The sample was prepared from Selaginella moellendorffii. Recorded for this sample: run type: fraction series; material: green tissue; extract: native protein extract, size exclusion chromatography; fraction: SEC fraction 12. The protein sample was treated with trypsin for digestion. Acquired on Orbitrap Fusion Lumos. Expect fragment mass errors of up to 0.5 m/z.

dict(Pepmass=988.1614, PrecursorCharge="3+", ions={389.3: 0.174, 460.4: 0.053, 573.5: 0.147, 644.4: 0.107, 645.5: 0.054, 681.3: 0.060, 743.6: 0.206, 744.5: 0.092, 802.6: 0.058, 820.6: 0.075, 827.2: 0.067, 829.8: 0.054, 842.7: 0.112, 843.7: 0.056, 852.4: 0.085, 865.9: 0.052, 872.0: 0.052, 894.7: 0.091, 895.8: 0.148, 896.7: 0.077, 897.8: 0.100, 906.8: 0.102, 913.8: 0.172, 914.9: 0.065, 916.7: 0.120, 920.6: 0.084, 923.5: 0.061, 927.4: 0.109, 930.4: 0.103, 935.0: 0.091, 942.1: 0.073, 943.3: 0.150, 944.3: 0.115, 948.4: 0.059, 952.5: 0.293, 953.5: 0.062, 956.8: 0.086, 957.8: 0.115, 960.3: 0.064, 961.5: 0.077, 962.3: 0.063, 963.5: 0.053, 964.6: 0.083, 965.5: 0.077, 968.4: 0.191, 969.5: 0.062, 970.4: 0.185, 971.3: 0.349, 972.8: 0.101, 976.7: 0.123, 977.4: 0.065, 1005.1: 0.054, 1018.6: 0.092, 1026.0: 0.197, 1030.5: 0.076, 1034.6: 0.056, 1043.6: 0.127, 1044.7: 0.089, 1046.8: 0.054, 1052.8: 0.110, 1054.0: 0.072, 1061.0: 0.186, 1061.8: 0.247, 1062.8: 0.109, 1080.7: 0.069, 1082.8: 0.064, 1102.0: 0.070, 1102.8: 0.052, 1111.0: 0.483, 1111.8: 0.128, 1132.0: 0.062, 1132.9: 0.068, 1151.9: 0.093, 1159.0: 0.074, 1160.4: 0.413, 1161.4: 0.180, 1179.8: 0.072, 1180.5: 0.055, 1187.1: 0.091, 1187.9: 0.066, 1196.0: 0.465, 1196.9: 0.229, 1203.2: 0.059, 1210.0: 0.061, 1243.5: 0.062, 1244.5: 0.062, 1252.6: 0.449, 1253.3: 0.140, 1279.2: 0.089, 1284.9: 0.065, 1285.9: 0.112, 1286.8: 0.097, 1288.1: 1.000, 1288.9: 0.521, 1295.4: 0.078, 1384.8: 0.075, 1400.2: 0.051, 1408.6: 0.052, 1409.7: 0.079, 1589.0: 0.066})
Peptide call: HAGIDPSQVEYYDINEAFAVVALANQK, 0.99
Formula: C133H200N34O43
Calculated mass: 2961.4509 Da
Mass error: +3.9 ppm
Observed mass: 2961.462 Da
Residues whose order the peaks leave open: H1-E10, Y11-I14, A17-F18, N25-K27
Interpreted peaks: y3 = 389.3, y4 = 460.4, y5 = 573.5, y6 = 644.4, y6 isotope = 645.5, y7 = 743.6, y8 = 842.7, y8 isotope = 843.7, b15 2+ = 852.4, y9-H2O = 895.8, y9 = 913.8, y9 isotope = 914.9, b16 2+ = 916.7, b17-H2O 2+ = 943.3, b18 2+ = 1026.0, b10 = 1034.6, b19 2+ or y10 = 1061.0, b20 2+ = 1111.0, b21 2+ = 1160.4, b11-H2O = 1179.8, b22 2+ = 1196.0, b24 2+ = 1288.1, b14 = 1589.0